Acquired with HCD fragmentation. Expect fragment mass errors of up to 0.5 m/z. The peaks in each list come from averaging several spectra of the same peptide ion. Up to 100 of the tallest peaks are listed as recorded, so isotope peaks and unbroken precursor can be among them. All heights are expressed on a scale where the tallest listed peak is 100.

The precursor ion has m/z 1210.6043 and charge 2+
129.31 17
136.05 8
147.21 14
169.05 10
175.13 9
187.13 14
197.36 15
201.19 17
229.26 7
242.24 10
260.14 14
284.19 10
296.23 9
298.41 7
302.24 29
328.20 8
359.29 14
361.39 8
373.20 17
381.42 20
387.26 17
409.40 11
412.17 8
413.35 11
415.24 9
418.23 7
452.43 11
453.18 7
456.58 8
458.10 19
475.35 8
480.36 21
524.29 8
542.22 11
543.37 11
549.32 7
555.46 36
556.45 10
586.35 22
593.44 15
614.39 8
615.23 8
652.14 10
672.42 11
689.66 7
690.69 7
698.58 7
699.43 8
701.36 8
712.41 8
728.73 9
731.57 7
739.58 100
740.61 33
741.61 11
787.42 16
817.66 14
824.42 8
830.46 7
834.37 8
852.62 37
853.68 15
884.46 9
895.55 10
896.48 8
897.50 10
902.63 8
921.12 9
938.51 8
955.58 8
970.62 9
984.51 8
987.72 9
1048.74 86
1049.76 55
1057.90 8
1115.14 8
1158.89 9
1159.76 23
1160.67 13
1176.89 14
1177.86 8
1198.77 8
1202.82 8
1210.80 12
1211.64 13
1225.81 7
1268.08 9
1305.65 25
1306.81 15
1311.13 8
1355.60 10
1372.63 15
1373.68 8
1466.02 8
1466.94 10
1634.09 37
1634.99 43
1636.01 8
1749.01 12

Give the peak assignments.
147.21  y1
260.14  y2
359.29  y3
555.46  y5
739.58  y7
852.62  y8
1048.74  y10
1176.89  y11
1466.02  y13
1634.09  y15
817.66  y15²⁺
1749.01  y16
187.13  b2
302.24  b3
415.24  b4
543.37  b5
672.42  b6
787.42  b7
884.46  b8
955.58  b9
1372.63  b12
242.24  y2-H2O
1159.76  y11-NH3
169.05  b2-H2O
284.19  b3-H2O
938.51  b9-NH3
1355.60  b12-NH3
387.26  a4
556.45  y5+i
740.61  y7+i
853.68  y8+i
1049.76  y10+i
1160.67  y11-NH3+i
1177.86  y11+i
1373.68  b12+i
1634.99  y15+i

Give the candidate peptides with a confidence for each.
GEDLQEDPAC(cam)EQPVLPSPVVIK [0.99]